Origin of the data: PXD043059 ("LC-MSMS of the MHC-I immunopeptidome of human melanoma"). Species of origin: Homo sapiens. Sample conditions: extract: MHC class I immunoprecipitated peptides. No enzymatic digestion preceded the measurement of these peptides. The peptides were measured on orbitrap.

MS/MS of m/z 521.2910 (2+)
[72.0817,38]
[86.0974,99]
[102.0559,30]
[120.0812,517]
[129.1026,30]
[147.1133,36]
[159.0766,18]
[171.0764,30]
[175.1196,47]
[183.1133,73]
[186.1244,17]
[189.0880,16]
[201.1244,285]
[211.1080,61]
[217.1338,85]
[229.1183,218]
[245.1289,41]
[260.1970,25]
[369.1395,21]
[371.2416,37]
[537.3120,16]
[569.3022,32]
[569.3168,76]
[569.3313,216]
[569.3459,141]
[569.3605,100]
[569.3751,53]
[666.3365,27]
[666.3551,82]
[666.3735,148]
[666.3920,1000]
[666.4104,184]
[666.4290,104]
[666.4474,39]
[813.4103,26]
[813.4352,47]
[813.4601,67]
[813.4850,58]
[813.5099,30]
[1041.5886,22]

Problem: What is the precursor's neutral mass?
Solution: 1040.567 Da, calculated as (m/z − 1.00728) × 2.

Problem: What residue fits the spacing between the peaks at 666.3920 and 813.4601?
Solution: For a gap of 147.0681, the match is phenylalanine (F), with residue mass 147.0684.

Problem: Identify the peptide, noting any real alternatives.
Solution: {"EVFPPTPVR": "very high"}

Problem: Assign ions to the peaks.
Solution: 175.1196 y1, 371.2416 y3, 569.3459 y5, 666.3920 y6, 813.4601 y7, 229.1183 b2, 211.1080 b2-H2O, 102.0559 a1, 201.1244 a2, 217.1338 int(FP-CO), 245.1289 int(FP), 72.0817 Imm-V, 120.0812 Imm-F

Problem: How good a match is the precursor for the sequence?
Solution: The theoretical value, m/z 521.2900, yields a relative error of +1.9 ppm.

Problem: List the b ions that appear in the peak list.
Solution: b2.